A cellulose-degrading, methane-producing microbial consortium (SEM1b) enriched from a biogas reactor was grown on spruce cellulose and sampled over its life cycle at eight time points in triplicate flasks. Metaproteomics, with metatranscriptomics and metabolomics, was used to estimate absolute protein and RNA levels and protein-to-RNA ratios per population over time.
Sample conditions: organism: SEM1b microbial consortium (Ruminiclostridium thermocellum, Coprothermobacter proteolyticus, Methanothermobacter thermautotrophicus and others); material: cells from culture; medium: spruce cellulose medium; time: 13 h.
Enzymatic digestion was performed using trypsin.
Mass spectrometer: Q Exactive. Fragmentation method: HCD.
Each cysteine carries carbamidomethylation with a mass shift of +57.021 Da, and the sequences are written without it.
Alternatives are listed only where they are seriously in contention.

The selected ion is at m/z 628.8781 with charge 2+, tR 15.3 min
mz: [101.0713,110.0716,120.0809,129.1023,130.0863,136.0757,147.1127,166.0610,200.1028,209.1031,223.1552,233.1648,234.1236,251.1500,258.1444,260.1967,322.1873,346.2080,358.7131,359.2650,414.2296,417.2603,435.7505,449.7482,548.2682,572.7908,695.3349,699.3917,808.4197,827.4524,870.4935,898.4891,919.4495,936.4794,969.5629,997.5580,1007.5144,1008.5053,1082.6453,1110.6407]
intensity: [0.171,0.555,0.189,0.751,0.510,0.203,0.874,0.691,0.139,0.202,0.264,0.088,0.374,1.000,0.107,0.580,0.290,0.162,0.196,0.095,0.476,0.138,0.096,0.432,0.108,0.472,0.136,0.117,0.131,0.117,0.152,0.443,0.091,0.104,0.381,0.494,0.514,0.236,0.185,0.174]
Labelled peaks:
101.0713  imm(Q)
120.0809  imm(F)
129.1023  y1-H2O
130.0863  y1-NH3
147.1127  y1
233.1648  a2
260.1967  y2
359.2650  y3
414.2296  b7^2+
417.2603  b3
449.7482  b8^2+
699.3917  b6
827.4524  b7
870.4935  a8
898.4891  b8
969.5629  a9
997.5580  b9
1082.6453  a10
1110.6407  b10
First choice: LFRPANQAVLK (almost certain)
Modified residues: none; Elemental formula: C58H97N17O14; Monoisotopic mass: 1255.7401 Da; Intensity explained: 51%; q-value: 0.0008; Protein match: Large ribosomal subunit protein bL20 (rplT, F4LW83)
Likely also present: IHAQLFSDAQK (2+), giving b2 251.1500, b3 322.1873, y3 346.2080, y5 548.2682, y6 695.3349, y7 808.4197, y8 936.4794, y9 1007.5144